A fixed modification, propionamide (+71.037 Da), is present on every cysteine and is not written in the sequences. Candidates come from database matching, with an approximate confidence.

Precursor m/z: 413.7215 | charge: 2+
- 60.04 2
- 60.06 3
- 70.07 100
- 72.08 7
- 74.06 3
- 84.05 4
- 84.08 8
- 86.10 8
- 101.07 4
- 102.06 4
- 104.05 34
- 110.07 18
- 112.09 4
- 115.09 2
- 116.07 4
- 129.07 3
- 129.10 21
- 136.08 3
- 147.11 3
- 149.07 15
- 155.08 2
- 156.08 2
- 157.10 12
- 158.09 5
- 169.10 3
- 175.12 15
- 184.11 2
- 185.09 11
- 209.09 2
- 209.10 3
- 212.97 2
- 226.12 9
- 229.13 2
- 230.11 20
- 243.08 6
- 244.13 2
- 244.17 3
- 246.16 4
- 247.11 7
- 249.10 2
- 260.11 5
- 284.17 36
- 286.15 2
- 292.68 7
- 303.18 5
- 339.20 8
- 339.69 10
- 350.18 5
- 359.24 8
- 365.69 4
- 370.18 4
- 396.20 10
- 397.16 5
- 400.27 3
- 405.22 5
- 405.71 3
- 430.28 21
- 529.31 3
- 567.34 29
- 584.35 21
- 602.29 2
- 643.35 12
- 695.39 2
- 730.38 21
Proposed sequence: MQHAIAR
Est. probability: 0.99
PTMs: none
Elemental formula: C34H59N13O9S
Theoretical neutral mass: 825.4279 Da
Explained intensity: 37%
Protein match: Pyruvate kinase (PKLR, A0AAA9SCU3)
Residues: 420-426
Measured neutral mass: 825.428 Da
Residues whose order the peaks leave open: none
Annotation:
- 175.12: y1
- 246.16: y2
- 359.24: y3
- 430.28: y4
- 567.34: y5
- 284.17: y5^2
- 695.39: y6
- 260.11: b2
- 397.16: b3
- 158.09: y1-NH3
- 229.13: y2-NH3
- 339.69: y6-NH3^2
- 243.08: b2-NH3
- 84.05: imm. Q-NH3
- 86.10: imm. L/I
- 101.07: imm. Q
- 104.05: imm. M
- 110.07: imm. H
- 112.09: imm. R-NH3

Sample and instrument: Species sampled: Bos taurus. Sample conditions: strain: German Holstein; material: kidney cortex and medulla; medium: total mixed ration, 15% crude protein. Proteolysis was carried out with trypsin. Instrument = Q Exactive HF.